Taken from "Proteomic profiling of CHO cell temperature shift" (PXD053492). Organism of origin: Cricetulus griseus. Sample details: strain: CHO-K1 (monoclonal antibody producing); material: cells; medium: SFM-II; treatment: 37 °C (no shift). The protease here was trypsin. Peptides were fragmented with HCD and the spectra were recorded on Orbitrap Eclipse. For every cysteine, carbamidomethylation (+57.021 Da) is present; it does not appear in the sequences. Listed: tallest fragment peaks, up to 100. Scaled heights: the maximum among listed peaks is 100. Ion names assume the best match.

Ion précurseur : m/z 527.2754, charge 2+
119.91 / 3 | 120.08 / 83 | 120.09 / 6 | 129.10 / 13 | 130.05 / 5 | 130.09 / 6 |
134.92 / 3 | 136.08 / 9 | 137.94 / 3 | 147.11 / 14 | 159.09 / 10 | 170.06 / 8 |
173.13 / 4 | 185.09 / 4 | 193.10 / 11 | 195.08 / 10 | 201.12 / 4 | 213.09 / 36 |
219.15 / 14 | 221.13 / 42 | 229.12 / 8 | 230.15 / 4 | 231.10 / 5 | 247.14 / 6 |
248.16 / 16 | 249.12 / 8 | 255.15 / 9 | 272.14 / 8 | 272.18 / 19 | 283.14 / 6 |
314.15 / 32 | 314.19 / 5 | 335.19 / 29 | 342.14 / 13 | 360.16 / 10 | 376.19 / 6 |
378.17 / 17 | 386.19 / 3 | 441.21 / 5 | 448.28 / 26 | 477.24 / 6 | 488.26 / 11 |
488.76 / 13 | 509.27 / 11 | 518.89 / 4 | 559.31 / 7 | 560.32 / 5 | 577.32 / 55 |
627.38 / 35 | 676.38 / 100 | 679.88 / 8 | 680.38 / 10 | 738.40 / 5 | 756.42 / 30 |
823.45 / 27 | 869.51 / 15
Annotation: 147.11 is y1 | 248.16 is y2 | 335.19 is y3 | 448.28 is y4 | 577.32 is y5 | 676.38 is y6 | 823.45 is y7 | 130.05 is b1 | 231.10 is b2 | 378.17 is b3 | 477.24 is b4 | 129.10 is y1-H2O | 130.09 is y1-NH3 | 230.15 is y2-H2O | 559.31 is y5-H2O | 213.09 is b2-H2O | 360.16 is b3-H2O | 173.13 is LS-CO internal | 201.12 is LS internal | 219.15 is FV-CO internal | 221.13 is TF-CO internal | 229.12 is VE internal | 247.14 is FV internal | 249.12 is TF internal | 376.19 is FVE internal | 120.08 is imm. F
Rank 1: [Acetyl]-STFVELSTK
Certainty: very strong
Formula: C47H76N10O17
Bond coverage: 8 of 8
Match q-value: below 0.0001
Source protein: Aldose reductase-related protein 2 (AKR1B8, O08782)
Residues: 2-10
Species: Cricetulus griseus
Measured neutral mass: 1052.536 Da
Stretches of unproven order: none